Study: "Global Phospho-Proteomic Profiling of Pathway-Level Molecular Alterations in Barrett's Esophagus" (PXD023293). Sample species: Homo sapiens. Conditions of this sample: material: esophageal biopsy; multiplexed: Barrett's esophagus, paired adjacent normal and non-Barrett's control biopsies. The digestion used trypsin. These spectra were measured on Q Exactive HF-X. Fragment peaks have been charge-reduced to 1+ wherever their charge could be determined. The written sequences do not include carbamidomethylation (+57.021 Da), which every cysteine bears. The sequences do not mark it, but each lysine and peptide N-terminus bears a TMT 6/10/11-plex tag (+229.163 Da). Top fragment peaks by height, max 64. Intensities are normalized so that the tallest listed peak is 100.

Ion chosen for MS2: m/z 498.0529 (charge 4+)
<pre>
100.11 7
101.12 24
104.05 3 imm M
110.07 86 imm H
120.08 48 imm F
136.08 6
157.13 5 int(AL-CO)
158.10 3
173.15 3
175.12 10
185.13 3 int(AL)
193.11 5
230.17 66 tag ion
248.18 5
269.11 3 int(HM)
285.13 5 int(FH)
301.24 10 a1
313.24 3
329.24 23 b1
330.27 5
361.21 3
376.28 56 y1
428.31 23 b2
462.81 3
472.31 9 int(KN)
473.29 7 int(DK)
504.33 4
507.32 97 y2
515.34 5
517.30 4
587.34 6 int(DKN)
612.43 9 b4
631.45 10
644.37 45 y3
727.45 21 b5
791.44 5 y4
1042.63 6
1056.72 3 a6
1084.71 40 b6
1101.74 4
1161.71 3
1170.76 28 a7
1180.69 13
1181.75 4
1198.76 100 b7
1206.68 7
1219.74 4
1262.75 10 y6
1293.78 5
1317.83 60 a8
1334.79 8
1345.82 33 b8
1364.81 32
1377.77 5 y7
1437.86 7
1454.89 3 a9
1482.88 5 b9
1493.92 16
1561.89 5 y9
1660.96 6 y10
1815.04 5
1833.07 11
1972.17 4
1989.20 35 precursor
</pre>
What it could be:
1. VVALDKNFHMK | confident
Mods: only the fixed ones
Chemical formula: C83[13C]12H156N19[15N]3O21S
Monoisotopic mass: 1988.1850 Da
Bonds covered: 9 of 10
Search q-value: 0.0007
Protein: Zyxin (ZYX, Q15942)
Stretches of unproven order: A3-L4